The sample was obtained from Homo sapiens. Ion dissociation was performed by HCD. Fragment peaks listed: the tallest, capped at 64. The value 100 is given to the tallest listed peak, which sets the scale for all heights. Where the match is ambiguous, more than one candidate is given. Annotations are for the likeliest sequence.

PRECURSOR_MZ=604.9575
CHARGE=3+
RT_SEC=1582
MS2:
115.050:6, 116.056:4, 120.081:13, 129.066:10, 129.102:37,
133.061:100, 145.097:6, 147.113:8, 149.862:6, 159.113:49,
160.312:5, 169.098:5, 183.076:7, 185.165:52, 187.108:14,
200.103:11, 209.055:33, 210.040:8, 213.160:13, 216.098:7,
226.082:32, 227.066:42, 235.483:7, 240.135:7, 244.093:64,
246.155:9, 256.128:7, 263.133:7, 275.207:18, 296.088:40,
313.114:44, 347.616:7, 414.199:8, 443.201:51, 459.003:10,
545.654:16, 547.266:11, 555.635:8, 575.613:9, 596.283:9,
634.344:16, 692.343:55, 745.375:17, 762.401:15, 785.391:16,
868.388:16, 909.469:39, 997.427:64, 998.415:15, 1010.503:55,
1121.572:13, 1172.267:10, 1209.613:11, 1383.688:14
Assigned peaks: 147.113 = y1 +K, 275.207 = y2 +K, 634.344 = y5 +TEE, 762.401 = y6 +Q, 909.469 = y7 +F, 1209.613 = y10 +AQT, 1383.688 = y12 +SS, 692.343 = y12^2, 785.391 = y14^2 +SV, 244.093 = b2 +DQ, 129.102 = y1-H2O, 745.375 = y6-NH3, 226.082 = b2-H2O, 227.066 = b2-NH3, 313.114 = b3-H2O, 216.098 = a2, 159.113 = internal SV-CO, 169.098 = internal SV-H2O, 187.108 = internal SV, 200.103 = internal AQ, 120.081 = imm(F)
Best candidate: DQSVSSAQTFQTEEKK [99%]
Modifications: none | Elemental formula: C75H121N21O31 | Monoisotopic mass: 1811.8537 Da | Intensity explained: 45% | Precursor neutral mass: 1811.851 Da | Residues the ladder does not order: D1-Q2, S3-V4, A7-T9, T12-E14